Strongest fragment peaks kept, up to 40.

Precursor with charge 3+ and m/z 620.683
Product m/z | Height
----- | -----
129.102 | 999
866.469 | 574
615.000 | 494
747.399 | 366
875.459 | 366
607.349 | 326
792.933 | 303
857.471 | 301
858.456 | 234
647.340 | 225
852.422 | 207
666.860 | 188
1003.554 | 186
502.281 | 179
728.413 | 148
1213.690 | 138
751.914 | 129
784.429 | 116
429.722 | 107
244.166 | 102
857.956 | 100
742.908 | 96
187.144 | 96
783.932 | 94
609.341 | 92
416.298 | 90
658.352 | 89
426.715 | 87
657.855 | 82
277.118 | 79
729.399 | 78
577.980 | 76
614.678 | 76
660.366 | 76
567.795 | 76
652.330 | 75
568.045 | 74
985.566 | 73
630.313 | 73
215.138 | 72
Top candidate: KFELEPIKQSEDRLK [99%]
Mods: none
Chemical formula: C83H138N22O26
Intensity explained: 76%
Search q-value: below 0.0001
Source protein: DNA topoisomerase (Amuc_0898, B2UQJ6)
Protein positions: 78-92
Precursor neutral mass: 1859.027 Da
Assigned peaks: y3+ 416.298, y5+ 660.366, y6+ 747.399, y7+ 875.459, y8+ 1003.554, y8++ 502.281, y10+ 1213.690, y10++ 607.349, y12++ 728.413, y13++ 792.933, y14++ 866.469, y14+++ 577.980, b5+ 647.340, b7+ 857.471, b8+ 985.566, y1-H2O+ 129.102, y7-NH3++ 429.722, y13-H2O++ 783.932, y14-NH3++ 857.956, b5-NH3+ 630.313, precursor-H2O+++ 614.678, precursor-NH3+++ 615.000, int(FE) 277.118, y13-H2O++ isotope 784.429

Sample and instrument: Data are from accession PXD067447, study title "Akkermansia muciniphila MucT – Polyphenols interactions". The sample is from Akkermansia muciniphila ATCC BAA-835. Protein digestion was performed with trypsin. Spectra were acquired by HCD fragmentation; the instrument was Orbitrap Exploris 480.